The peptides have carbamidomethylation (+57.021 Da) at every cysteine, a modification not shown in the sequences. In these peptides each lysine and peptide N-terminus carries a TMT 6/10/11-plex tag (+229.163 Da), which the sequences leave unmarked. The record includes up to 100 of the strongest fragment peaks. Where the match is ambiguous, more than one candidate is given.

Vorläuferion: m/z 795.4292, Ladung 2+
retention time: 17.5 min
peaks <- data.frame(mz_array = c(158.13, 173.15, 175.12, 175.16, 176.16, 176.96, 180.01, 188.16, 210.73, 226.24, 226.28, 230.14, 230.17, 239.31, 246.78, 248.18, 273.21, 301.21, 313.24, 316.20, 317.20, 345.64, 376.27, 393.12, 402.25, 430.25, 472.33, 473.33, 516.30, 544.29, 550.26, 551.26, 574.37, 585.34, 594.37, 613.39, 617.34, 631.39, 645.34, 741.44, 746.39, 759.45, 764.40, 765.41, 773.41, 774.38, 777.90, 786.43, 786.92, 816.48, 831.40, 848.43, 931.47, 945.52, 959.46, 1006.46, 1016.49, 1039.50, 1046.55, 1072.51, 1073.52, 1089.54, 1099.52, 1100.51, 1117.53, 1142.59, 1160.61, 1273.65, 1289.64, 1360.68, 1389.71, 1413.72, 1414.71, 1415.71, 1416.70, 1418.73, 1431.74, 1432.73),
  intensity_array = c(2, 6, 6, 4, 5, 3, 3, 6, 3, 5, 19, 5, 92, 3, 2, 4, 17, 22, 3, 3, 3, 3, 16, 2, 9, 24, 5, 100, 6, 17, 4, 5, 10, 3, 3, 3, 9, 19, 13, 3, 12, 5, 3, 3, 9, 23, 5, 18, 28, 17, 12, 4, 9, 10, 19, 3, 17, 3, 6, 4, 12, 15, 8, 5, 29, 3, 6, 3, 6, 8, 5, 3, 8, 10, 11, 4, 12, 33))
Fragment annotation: 376.27 is y1 +K, 473.33 is y2 +P, 574.37 is y3 +T, 631.39 is y4 +G, 759.45 is y5 +Q, 816.48 is y6 +G, 945.52 is y7 +E, 1046.55 is y8 +T, 1160.61 is y9 +N, 1289.64 is y10 +E, 301.21 is b1 +A, 430.25 is b2 +E, 544.29 is b3 +N, 645.34 is b4 +T, 774.38 is b5 +E, 831.40 is b6 +G, 959.46 is b7 +Q, 1016.49 is b8 +G, 1117.53 is b9 +T, 613.39 is y4-H2O, 741.44 is y5-H2O, 1142.59 is y9-H2O, 1099.52 is b9-H2O, 1100.51 is b9-NH3, 273.21 is a1, 402.25 is a2, 516.30 is a3, 617.34 is a4, 746.39 is a5, 1089.54 is a9, 786.43 is p-H2O^2, 786.92 is p-NH3^2, 230.17 is tag ion
Top hit: AENTEGQGTPK
Certainty: very strong, 99%
Modified residues: only the fixed ones
Elemental formula: C61[13C]8H114N16[15N]2O24
Monoisotopic mass: 1588.8462 Da
Precursor error: -1.5 ppm
Protein's organism: Homo sapiens
Precursor neutral mass: 1588.844 Da
Order taken from the database: none

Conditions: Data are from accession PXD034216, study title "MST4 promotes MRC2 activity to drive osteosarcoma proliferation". The sample is from Homo sapiens. Conditions of this sample: strain: SaOS-2; material: osteosarcoma cells; tmt mix: MST4 overexpression and empty vector control, three replicates each. Protease used: trypsin. Acquisition: HCD on Orbitrap Fusion.